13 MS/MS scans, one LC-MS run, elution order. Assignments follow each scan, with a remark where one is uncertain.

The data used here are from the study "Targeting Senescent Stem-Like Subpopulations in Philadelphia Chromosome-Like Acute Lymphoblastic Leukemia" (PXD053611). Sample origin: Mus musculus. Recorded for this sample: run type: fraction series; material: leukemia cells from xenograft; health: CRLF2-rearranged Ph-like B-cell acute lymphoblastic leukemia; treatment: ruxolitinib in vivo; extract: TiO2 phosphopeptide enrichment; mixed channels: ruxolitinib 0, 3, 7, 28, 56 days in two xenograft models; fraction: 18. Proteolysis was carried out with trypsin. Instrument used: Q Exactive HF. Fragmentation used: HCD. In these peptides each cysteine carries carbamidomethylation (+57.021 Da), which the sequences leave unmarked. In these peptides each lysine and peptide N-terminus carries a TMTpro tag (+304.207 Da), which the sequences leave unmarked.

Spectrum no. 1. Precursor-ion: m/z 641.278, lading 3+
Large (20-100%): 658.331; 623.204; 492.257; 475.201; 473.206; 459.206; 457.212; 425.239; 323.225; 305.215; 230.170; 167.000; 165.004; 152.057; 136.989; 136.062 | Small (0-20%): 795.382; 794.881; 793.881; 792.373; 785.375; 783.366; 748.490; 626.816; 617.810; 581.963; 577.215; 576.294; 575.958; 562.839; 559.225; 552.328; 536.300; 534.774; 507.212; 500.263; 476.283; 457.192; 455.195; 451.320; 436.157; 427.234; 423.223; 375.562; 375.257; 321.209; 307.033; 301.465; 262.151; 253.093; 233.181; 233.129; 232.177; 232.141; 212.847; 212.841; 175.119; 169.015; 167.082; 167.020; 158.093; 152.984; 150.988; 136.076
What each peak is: {"y1": 175.119, "y2": 232.141, "y4": 492.257, "b3": 536.300, "b7^2+": 500.263, "y1-NH3": 158.093, "y6-H3PO4": 658.331, "b8-H3PO4^2+": 534.774, "immonium Y": 136.076, "intact tag": 305.215}
Proposed sequence: SGSYSGRS[Phospho]PS[Phospho]PYGR
Chance of being right: 85%
Other candidates: another sequence or form (15%)
Modifications: phosphorylation on S8 and phosphorylation on S10
Chemical formula: C69[13C]7H119N21[15N]2O31P2
Backbone bonds with an ion: 5 of 13

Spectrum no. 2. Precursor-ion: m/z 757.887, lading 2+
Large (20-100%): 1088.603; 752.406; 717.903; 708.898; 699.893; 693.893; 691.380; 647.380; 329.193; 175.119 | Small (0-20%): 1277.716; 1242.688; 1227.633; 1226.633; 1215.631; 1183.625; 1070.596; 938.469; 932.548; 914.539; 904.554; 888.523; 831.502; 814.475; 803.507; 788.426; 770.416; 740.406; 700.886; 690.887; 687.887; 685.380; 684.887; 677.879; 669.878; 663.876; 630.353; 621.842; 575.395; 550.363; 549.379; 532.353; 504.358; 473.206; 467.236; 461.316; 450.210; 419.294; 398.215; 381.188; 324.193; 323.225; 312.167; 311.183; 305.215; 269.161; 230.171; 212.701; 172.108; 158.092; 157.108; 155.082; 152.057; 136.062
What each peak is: {"y1": 175.119, "y3": 329.193, "b1": 461.316, "b2": 532.353, "b3": 647.380, "b5": 831.502, "b6": 932.548, "y1-H2O": 157.108, "y1-NH3": 158.092, "y3-H2O": 311.183, "y3-NH3": 312.167, "y4-H3PO4": 398.215, "y8-H3PO4": 770.416, "b3-NH3": 630.353, "b5-NH3": 814.475, "b6-H2O": 914.539, "b8-H3PO4": 1088.603, "b10-H3PO4^2+": 621.842, "a2": 504.358, "a5": 803.507, "a6": 904.554, "parent-H3PO4^2+": 708.898, "intact tag": 305.215}
Proposed sequence: RADALTSS[Phospho]PGR
Chance of being right: 98%
Modifications: phosphorylation on S8
Chemical formula: C53[13C]7H105N18[15N]2O23P
Backbone bonds with an ion: 7 of 10

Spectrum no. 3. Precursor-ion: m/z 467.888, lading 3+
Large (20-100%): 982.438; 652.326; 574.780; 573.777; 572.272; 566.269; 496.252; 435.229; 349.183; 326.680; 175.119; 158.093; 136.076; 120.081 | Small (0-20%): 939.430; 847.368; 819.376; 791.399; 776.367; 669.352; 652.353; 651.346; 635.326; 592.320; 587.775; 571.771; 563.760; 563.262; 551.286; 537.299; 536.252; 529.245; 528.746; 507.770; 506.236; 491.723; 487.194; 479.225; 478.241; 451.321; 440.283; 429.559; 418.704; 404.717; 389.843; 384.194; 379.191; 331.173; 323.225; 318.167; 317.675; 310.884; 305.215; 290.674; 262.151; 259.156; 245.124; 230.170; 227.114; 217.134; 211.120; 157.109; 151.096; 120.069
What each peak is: {"y1": 175.119, "y2": 262.151, "y3": 349.183, "y4": 496.252, "y5": 652.353, "y5^2+": 326.680, "y6^2+": 384.194, "y1-H2O": 157.109, "y1-NH3": 158.093, "y2-NH3": 245.124, "y3-H2O": 331.173, "y4-H2O": 478.241, "y4-NH3": 479.225, "y5-NH3": 635.326, "y5-H2O^2+": 317.675, "y5-NH3^2+": 318.167, "y7-H3PO4^2+": 418.704, "b2-H3PO4": 537.299, "b3-H3PO4": 652.326, "b4-H3PO4^2+": 404.717, "a1": 440.283, "parent-H3PO4^3+": 435.229, "int. DRFS": 506.236, "immonium F": 120.081, "immonium Y": 136.076, "intact tag": 305.215}
Proposed sequence: YS[Phospho]DRFSSR
Chance of being right: 99%
Modifications: phosphorylation on S2
Chemical formula: C51[13C]7H90N15[15N]2O21P
Backbone bonds with an ion: 6 of 7

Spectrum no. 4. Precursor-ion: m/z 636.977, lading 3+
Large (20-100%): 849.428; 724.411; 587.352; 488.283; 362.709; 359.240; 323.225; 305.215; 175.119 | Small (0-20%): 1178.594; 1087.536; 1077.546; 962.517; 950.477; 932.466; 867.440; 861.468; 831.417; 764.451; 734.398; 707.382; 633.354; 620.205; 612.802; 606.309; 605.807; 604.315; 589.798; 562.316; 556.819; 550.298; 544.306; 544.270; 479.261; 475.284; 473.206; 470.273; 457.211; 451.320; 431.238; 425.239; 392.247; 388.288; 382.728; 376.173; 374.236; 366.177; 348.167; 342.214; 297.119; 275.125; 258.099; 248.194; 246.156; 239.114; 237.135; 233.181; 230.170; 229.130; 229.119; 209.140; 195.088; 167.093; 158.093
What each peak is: {"y1": 175.119, "y2": 246.156, "y3": 359.240, "y4": 488.283, "y5": 587.352, "y6": 724.411, "y6^2+": 362.709, "y7": 861.468, "y7^2+": 431.238, "y8": 962.517, "y9": 1077.546, "y10": 1178.594, "y10^2+": 589.798, "b1": 392.247, "y1-NH3": 158.093, "y2-NH3": 229.130, "y3-NH3": 342.214, "y4-H2O": 470.273, "y6-NH3": 707.382, "b2-H2O": 475.284, "b3-H3PO4": 562.316, "b4-H3PO4": 633.354, "b5-H3PO4": 734.398, "b6-H3PO4": 849.428, "b7-H3PO4": 950.477, "b8-H3PO4": 1087.536, "b8-H3PO4^2+": 544.270, "b9-H3PO4^2+": 612.802, "parent-H3PO4^3+": 604.315, "int. HV-CO": 209.140, "int. VE": 229.119, "int. HV": 237.135, "int. TH": 239.114, "int. HH": 275.125, "int. HVE-H2O": 348.167, "int. HVE": 366.177, "int. THH": 376.173, "int. HVEL": 479.261, "intact tag": 305.215}
Proposed sequence: STS[Phospho]ATDTHHVELAR
Chance of being right: 40%
Other candidates: ST[Phospho]SATDTHHVELAR (35%); S[Phospho]TSATDTHHVELAR (15%)
The site of the modification is ambiguous.

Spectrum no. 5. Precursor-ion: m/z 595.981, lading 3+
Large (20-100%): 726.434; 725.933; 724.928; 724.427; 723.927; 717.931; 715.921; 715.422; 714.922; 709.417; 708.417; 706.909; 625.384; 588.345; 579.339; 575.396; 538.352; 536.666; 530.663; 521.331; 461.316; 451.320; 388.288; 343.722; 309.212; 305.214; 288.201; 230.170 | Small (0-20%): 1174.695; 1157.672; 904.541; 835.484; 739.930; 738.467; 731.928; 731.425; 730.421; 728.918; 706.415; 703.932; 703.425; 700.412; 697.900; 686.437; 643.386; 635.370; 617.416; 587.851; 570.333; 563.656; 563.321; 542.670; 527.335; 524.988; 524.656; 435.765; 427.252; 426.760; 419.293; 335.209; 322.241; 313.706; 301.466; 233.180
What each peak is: {"y1": 451.320, "y2": 538.352, "y3": 625.384, "y4": 738.467, "b1": 461.316, "b2": 617.416, "b2^2+": 309.212, "y6-H3PO4": 904.541, "b3-H3PO4": 686.437, "b3-H3PO4^2+": 343.722, "parent-H3PO4^3+": 563.321, "intact tag": 305.214, "parent-H3PO4^3+ isotope": 563.656}
Proposed sequence: RRS[Phospho]PS[Phospho]LSSK
Chance of being right: 85%
Other candidates: RRS[Phospho]PSLS[Phospho]SK (10%)
The site of the modification is ambiguous.
Modifications: phosphorylation on S3 and phosphorylation on S5
Chemical formula: C57[13C]14H128N18[15N]4O26P2
Backbone bonds with an ion: 6 of 8

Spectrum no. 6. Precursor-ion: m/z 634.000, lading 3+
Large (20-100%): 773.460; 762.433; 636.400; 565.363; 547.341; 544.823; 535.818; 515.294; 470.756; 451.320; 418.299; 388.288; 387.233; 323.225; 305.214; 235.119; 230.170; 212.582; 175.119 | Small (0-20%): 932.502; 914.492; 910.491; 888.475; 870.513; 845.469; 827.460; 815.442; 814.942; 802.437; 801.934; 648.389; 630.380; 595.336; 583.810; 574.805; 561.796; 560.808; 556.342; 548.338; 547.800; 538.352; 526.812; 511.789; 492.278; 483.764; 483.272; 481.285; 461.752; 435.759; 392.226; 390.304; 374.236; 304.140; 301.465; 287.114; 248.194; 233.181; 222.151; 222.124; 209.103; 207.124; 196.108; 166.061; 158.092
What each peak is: {"y1": 451.320, "y2": 565.363, "y3": 636.400, "y4": 773.460, "y4^2+": 387.233, "y5": 870.513, "y5^2+": 435.759, "b1": 418.299, "b2": 547.341, "b3": 648.389, "b4": 762.433, "y2-NH3": 548.338, "b3-H2O": 630.380, "b5-H2O": 845.469, "b6-H3PO4": 932.502, "b8-H3PO4^2+": 583.810, "a1": 390.304, "int. PH-CO": 207.124, "int. HA": 209.103, "int. PH": 235.119, "intact tag": 305.214}
Proposed sequence: LETNTS[Phospho]PHANK
Chance of being right: 90%
Other candidates: LETNT[Phospho]SPHANK (10%)
The site of the modification is ambiguous.
Modifications: phosphorylation on S6
Chemical formula: C66[13C]14H133N18[15N]4O28P
Backbone bonds with an ion: 9 of 10

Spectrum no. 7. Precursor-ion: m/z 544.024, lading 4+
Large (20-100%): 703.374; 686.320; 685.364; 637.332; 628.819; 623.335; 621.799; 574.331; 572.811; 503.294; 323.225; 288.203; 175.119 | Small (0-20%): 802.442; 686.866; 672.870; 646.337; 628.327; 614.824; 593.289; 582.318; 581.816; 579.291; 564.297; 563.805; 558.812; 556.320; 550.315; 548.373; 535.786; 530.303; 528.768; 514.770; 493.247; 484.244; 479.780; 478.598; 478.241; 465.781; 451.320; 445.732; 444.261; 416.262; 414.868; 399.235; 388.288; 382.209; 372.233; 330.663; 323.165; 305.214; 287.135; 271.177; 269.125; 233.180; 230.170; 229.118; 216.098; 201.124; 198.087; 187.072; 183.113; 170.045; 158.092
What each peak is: {"y1": 175.119, "y2": 288.203, "y3": 416.262, "y4": 503.294, "y5": 574.331, "y6": 703.374, "y7": 802.442, "b6^2+": 493.247, "b7^2+": 528.768, "b8^2+": 593.289, "b9^2+": 621.799, "b9^3+": 414.868, "b10^2+": 686.320, "y1-NH3": 158.092, "y2-NH3": 271.177, "y3-NH3": 399.235, "y5-H2O": 556.320, "y6-H2O": 685.364, "b4-H3PO4^2+": 372.233, "b6-H3PO4^2+": 444.261, "b6-H2O^2+": 484.244, "b7-H3PO4^2+": 479.780, "b9-H3PO4^2+": 572.811, "b10-H3PO4^2+": 637.332, "b11-H3PO4^2+": 686.866, "int. EG": 187.072, "int. SQ-H2O": 198.087, "int. EV-CO": 201.124, "int. SQ": 216.098, "int. EV": 229.118, "int. ASQ-H2O": 269.125, "int. ASQ": 287.135, "intact tag": 305.214}
Proposed sequence: RRGS[Phospho]GSAEGEVEASQLR
Chance of being right: 90%
Other candidates: RRGSGS[Phospho]AEGEVEASQLR (10%)
The site of the modification is ambiguous.
Modifications: phosphorylation on S4
Chemical formula: C78[13C]7H147N28[15N]2O34P
Backbone bonds with an ion: 11 of 16

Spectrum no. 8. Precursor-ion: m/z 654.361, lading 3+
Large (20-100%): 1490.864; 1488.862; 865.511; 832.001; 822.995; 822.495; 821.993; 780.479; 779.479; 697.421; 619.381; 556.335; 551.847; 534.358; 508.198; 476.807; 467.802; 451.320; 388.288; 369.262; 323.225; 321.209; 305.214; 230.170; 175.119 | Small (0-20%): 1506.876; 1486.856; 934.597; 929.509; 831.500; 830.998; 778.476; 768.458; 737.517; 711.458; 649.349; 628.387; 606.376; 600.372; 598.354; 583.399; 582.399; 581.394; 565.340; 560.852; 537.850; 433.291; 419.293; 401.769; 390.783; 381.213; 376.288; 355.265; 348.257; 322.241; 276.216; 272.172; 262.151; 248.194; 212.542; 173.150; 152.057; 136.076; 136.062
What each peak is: {"y1": 451.320, "y2": 598.354, "y3^2+": 381.213, "y5": 929.509, "b1": 737.517, "b1^2+": 369.262, "b2^2+": 433.291, "y2-CH4SO": 534.358, "y3-CH4SO": 697.421, "y4-CH4SO": 768.458, "y5-CH4SO": 865.511, "b3-H3PO4": 934.597, "b3-H3PO4^2+": 467.802, "b5-H3PO4^2+": 551.847, "immonium Y": 136.076, "intact tag": 305.214}
Proposed sequence: KQS[Phospho]PAYM[Oxidation]K
Chance of being right: 98%
Modifications: phosphorylation on S3 and oxidation on M7
Chemical formula: C66[13C]21H145N14[15N]6O25PS
Backbone bonds with an ion: 6 of 7

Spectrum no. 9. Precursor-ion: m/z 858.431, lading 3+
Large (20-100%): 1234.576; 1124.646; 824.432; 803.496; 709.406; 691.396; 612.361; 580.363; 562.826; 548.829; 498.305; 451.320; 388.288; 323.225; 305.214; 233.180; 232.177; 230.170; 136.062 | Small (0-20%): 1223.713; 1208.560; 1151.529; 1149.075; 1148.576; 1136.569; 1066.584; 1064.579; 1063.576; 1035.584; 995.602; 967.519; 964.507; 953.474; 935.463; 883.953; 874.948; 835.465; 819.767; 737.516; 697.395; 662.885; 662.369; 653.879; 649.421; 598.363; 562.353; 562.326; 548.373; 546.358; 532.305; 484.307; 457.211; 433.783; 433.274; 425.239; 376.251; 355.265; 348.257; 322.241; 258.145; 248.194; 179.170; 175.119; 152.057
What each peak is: {"y1": 451.320, "y2": 580.363, "y3": 709.406, "y4": 824.432, "y5": 953.474, "b1": 737.516, "b2^2+": 433.783, "b3": 995.602, "b3^2+": 498.305, "b4": 1124.646, "b4^2+": 562.826, "b5": 1223.713, "b5^2+": 612.361, "b6^2+": 662.885, "y2-H2O": 562.353, "y3-H2O": 691.396, "y5-H2O": 935.463, "y7-H3PO4": 1151.529, "b6-H2O^2+": 653.879, "b7-H3PO4^2+": 697.395, "b10-H3PO4^2+": 883.953, "intact tag": 305.214}
Proposed sequence: KEEEVTS[Phospho]EEDEEK
Chance of being right: 80%
Other candidates: KEEEVT[Phospho]SEEDEEK (20%)
The site of the modification is ambiguous.

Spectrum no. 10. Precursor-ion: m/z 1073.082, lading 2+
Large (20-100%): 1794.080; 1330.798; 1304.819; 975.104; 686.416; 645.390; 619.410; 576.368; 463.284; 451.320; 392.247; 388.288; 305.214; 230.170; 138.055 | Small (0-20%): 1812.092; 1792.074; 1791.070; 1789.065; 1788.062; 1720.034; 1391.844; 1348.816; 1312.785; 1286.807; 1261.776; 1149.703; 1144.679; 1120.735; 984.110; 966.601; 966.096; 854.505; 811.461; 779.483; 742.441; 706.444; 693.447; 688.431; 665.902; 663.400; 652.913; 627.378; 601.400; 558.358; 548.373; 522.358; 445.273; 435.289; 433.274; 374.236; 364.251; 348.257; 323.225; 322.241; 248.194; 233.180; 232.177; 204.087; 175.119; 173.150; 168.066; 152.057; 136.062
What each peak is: {"y1": 451.320, "y2": 522.358, "y3": 619.410, "b1": 392.247, "b2": 463.284, "b3": 576.368, "y3-H2O": 601.400, "y4-H3PO4": 688.431, "y5-H3PO4": 1120.735, "y7-H3PO4": 1304.819, "y7-H3PO4^2+": 652.913, "b2-H2O": 445.273, "b3-H2O": 558.358, "b4-H3PO4": 645.390, "b5-H3PO4": 742.441, "b7-H3PO4": 1261.776, "a1": 364.251, "a2": 435.289, "a3": 548.373, "intact tag": 305.214}
Proposed sequence: SALS[Phospho]PSKS[Phospho]PAK
Chance of being right: 95%
Modifications: phosphorylation on S4 and phosphorylation on S8
Chemical formula: C70[13C]21H158N16[15N]6O31P2
Backbone bonds with an ion: 6 of 10

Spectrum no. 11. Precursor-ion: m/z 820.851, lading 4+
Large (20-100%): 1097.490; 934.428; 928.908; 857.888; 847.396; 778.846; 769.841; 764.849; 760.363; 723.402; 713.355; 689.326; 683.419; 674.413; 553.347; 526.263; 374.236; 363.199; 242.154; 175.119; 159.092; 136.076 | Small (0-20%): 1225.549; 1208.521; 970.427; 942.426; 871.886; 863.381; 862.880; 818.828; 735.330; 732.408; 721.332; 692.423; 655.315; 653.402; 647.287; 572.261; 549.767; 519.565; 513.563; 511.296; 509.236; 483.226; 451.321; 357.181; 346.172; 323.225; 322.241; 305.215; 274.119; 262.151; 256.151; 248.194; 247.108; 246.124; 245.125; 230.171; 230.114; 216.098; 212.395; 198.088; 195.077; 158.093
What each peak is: {"y1": 175.119, "y2": 262.151, "y3": 363.199, "y4": 526.263, "y5": 689.326, "y6": 760.363, "y7": 847.396, "y8": 934.428, "y9": 1097.490, "y10": 1225.549, "b8^2+": 647.287, "y1-NH3": 158.093, "y2-NH3": 245.125, "y3-NH3": 346.172, "y4-NH3": 509.236, "y10-NH3": 1208.521, "b2-H3PO4": 511.296, "b2-H3PO4^2+": 256.151, "b4-H3PO4": 713.355, "b4-H3PO4^2+": 357.181, "b6-H3PO4": 942.426, "b7-H3PO4^2+": 549.767, "b9-H3PO4^2+": 655.315, "b10-H3PO4^2+": 735.330, "b11-H3PO4^2+": 778.846, "b11-H2O^2+": 818.828, "b12-H3PO4^2+": 871.886, "b13-H3PO4^2+": 928.908, "int. NT-H2O": 198.088, "int. NT": 216.098, "int. TQ": 230.114, "int. SW-CO": 246.124, "int. SW": 274.119, "immonium Y": 136.076, "immonium W": 159.092, "intact tag": 305.215}
Proposed sequence: S[Phospho]HSDNDRPNCSWNTQYSSAYYTSR
Chance of being right: 98%
Modifications: phosphorylation on S1
Chemical formula: C128[13C]7H196N39[15N]2O51PS
Backbone bonds with an ion: 11 of 23

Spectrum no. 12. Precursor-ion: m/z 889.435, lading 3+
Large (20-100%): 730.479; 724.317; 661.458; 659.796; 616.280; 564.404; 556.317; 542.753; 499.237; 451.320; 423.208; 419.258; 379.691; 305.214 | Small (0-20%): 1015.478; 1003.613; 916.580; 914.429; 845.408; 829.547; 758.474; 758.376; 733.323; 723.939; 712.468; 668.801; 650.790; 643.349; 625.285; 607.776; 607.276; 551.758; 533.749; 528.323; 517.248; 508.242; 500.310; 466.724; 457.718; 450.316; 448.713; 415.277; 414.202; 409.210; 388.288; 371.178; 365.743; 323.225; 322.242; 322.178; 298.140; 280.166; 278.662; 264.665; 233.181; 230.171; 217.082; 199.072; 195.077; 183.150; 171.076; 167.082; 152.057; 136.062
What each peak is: {"y1": 451.320, "b1": 419.258, "b3": 643.349, "b3^2+": 322.178, "b5": 845.408, "b5^2+": 423.208, "b5-H2O^2+": 414.202, "b6-H3PO4": 914.429, "b6-H3PO4^2+": 457.718, "b7-H3PO4": 1015.478, "b7-H3PO4^2+": 508.242, "b8-H3PO4^2+": 551.758, "b10-H3PO4^2+": 659.796, "intact tag": 305.214}
Proposed sequence: NSHSDS[Phospho]TSTDKSLS[Phospho]K
Chance of being right: 30%
Other candidates: NSHSDSTS[Phospho]TDKSLS[Phospho]K (25%); NSHSDST[Phospho]STDKSLS[Phospho]K (10%); NSHSDS[Phospho]TSTDKS[Phospho]LSK (10%); another sequence or form (25%)
The site of the modification is ambiguous.

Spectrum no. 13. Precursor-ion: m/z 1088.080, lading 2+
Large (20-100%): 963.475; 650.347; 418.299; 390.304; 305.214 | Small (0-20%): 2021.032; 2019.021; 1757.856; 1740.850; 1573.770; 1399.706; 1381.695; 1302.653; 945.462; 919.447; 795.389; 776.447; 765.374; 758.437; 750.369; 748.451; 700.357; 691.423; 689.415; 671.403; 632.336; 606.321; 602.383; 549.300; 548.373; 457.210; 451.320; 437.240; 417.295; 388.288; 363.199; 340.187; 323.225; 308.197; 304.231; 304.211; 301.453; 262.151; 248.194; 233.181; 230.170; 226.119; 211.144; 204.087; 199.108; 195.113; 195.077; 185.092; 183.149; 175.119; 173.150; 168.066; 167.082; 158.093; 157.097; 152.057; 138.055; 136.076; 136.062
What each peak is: {"y1": 175.119, "y2": 262.151, "y3": 363.199, "y5": 549.300, "y6": 650.347, "y7": 765.374, "y9": 963.475, "y12": 1302.653, "y13": 1399.706, "y13^2+": 700.357, "y15": 1573.770, "y17": 1757.856, "b1": 418.299, "b3": 602.383, "b4": 689.415, "b5": 776.447, "y1-NH3": 158.093, "y6-H2O": 632.336, "y9-H2O": 945.462, "y13-H2O": 1381.695, "b4-H2O": 671.403, "b5-H2O": 758.437, "a1": 390.304, "a5": 748.451, "int. PS-CO": 157.097, "int. PS-H2O": 167.082, "int. PL-CO": 183.149, "int. PS": 185.092, "int. PP": 195.113, "int. PT": 199.108, "int. PL": 211.144, "int. PPL": 308.197, "int. PLE": 340.187, "int. PPLE": 437.240, "intact tag": 305.214}
Proposed sequence: LPSSSPPLEPTDTSVTSR
Chance of being right: 99%
Modifications: only the fixed ones
Chemical formula: C87[13C]7H156N22[15N]2O34
Backbone bonds with an ion: 12 of 17